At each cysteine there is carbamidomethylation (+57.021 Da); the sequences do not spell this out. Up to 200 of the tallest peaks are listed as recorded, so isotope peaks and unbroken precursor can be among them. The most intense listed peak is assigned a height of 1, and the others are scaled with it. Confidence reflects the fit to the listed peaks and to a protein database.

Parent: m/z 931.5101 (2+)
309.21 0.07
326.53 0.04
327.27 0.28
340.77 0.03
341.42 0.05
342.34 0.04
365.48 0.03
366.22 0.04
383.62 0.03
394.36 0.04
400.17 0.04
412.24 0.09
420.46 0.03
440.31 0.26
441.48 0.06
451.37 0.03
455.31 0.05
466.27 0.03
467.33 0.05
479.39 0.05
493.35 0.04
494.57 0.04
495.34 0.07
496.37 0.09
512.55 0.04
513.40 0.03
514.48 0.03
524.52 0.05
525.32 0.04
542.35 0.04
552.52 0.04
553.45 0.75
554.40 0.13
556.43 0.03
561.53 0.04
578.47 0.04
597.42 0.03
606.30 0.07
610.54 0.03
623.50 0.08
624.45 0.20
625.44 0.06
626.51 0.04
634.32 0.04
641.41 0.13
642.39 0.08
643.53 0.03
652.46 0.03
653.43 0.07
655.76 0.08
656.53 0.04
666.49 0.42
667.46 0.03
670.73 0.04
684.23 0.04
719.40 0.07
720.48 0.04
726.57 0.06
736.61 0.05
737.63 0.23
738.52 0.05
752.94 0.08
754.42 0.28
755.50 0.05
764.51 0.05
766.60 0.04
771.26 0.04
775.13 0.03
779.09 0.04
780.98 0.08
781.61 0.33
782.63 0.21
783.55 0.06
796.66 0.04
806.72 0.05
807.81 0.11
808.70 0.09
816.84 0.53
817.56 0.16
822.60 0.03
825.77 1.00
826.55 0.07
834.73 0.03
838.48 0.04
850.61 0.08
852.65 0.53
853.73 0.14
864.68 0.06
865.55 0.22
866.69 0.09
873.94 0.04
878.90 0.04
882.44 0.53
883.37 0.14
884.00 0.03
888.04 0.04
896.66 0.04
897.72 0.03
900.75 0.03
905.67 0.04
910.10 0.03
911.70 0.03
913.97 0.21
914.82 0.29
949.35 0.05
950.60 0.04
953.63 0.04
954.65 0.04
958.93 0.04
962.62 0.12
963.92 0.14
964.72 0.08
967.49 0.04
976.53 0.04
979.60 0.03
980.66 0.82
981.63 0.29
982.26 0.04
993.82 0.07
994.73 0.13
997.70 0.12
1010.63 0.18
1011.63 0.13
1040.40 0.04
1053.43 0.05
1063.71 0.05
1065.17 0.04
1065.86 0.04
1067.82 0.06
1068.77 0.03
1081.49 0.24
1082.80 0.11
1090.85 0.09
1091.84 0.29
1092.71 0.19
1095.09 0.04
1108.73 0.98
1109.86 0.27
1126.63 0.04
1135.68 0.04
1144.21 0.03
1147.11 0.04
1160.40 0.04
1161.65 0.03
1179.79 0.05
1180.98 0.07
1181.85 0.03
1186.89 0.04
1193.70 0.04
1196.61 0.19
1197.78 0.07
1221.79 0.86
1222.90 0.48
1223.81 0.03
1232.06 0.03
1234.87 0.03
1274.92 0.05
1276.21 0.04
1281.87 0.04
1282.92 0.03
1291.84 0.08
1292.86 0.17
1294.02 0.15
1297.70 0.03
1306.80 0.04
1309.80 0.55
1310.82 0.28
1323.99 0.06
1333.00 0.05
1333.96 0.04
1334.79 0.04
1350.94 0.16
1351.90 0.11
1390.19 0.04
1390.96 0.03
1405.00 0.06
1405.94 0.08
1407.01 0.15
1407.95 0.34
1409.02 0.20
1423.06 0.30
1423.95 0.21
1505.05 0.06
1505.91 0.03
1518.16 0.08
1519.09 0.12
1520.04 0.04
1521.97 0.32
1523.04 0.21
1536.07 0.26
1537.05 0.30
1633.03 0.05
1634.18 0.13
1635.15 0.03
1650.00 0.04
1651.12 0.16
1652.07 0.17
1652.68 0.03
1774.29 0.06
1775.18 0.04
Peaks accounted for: 327.27 y3; 440.31 y4; 553.45 y5; 666.49 y6; 781.61 y7; 852.65 y8; 980.66 y9; 1108.73 y10; 1221.79 y11; 1350.94 y12; 1407.95 y13; 1521.97 y14; 1650.00 y15; 825.77 y15^2; 341.42 b3; 455.31 b4; 641.41 b6; 754.42 b7; 1010.63 b9; 1081.49 b10; 1196.61 b11; 1309.80 b12; 1423.06 b13; 1536.07 b14; 1651.12 b15; 962.62 y9-H2O; 495.34 b5-NH3; 623.50 b6-H2O; 624.45 b6-NH3; 737.63 b7-NH3; 865.55 b8-NH3; 1063.71 b10-H2O; 1291.84 b12-H2O; 1292.86 b12-NH3; 726.57 a7; 882.44 b8 or y16^2; 441.48 y4 iso1; 554.40 y5 iso1; 625.44 b6-NH3 iso1; 667.46 y6 iso1; 738.52 b7-NH3 iso1; 755.50 b7 iso1; 782.63 y7 iso1; 853.73 y8 iso1; 866.69 b8-NH3 iso1; 981.63 y9 iso1; 1011.63 b9 iso1; 1109.86 y10 iso1; 1197.78 b11 iso1; 1222.90 y11 iso1; 1294.02 b12-NH3 iso1; 1310.82 b12 iso1; 1351.90 y12 iso1; 1409.02 y13 iso1; 1423.95 b13 iso1; 1523.04 y14 iso1; 1537.05 b14 iso1; 1652.07 b15 iso1
ID: VLQNGELQQADILIDGK(+8) (99%)
Modified residues: a heavy SILAC label on K17
Chemical formula: C74[13C]6H136N20[15N]2O28
Theoretical neutral mass: 1861.0036 Da
Mass error: +1.1 ppm
Intensity explained: 64%
Bonds covered: 14 of 16
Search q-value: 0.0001
Organism: Staphylococcus aureus
Order taken from the database: V1-L2, G16-K17

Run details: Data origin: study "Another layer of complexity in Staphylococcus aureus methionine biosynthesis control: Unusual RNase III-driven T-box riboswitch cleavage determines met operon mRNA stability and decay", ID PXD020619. Sample origin: Staphylococcus aureus subsp. aureus str. Newman. The enzyme used for digestion was trypsin. Note that fragmentation was by CID. Expect fragment mass errors of up to 0.5 m/z.